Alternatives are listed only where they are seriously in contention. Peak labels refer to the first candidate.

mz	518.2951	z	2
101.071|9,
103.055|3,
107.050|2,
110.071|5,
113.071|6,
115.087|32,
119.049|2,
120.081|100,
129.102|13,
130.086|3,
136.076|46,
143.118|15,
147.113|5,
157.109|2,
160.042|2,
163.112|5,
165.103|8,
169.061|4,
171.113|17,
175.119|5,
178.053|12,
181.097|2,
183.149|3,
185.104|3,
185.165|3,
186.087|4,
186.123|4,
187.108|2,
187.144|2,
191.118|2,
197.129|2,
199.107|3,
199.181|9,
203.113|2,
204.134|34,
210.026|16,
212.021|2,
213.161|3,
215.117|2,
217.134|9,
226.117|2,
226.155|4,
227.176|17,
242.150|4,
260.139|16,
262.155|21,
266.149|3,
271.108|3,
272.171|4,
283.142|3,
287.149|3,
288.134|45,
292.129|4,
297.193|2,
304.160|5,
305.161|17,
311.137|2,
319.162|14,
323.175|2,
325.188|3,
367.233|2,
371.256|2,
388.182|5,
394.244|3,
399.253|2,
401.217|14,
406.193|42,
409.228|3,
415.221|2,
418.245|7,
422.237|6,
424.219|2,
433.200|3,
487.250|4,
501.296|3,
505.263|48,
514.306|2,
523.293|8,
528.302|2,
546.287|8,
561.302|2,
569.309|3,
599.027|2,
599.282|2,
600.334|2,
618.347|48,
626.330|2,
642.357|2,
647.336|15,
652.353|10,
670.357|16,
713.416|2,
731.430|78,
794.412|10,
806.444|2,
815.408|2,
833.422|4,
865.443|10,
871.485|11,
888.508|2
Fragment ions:
m/z 120.081: immonium F
m/z 129.102: y1-H2O+
m/z 130.086: y1-NH3+
m/z 147.113: y1+
m/z 185.165: internal LV-CO
m/z 186.123: y2-H2O+
m/z 187.108: y2-NH3+
m/z 199.181: internal LL-CO
m/z 204.134: y2+
m/z 213.161: internal LV
m/z 227.176: internal LL
m/z 287.149: b2-H2O+
m/z 288.134: b2-NH3+
m/z 305.161: b2+
m/z 319.162: y3+
m/z 388.182: y4-H2O+
m/z 401.217: b3-NH3+
m/z 406.193: y4+
m/z 415.221: internal LVSD
m/z 418.245: b3+
m/z 487.250: y5-H2O+
m/z 505.263: y5+
m/z 514.306: b4-NH3+
m/z 600.334: y6-H2O+
m/z 618.347: y6+
m/z 713.416: y7-H2O+
m/z 731.430: y7+
m/z 871.485: y8-NH3+
m/z 888.508: y8+
Best match: FR[Deamidated]LLVSDGK
Probability correct: 90%
Modifications: citrullination on R2
Chemical formula: C47H78N12O14
Calculated mass: 1034.5760 Da
Precursor mass error: -0.4 ppm
Share of listed intensity explained: 56%
Backbone bonds with an ion: 8 of 8
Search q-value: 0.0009
Neutral mass: 1034.576 Da

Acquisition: Protease: trypsin. Tandem mass spectra were obtained on Q Exactive by means of HCD fragmentation.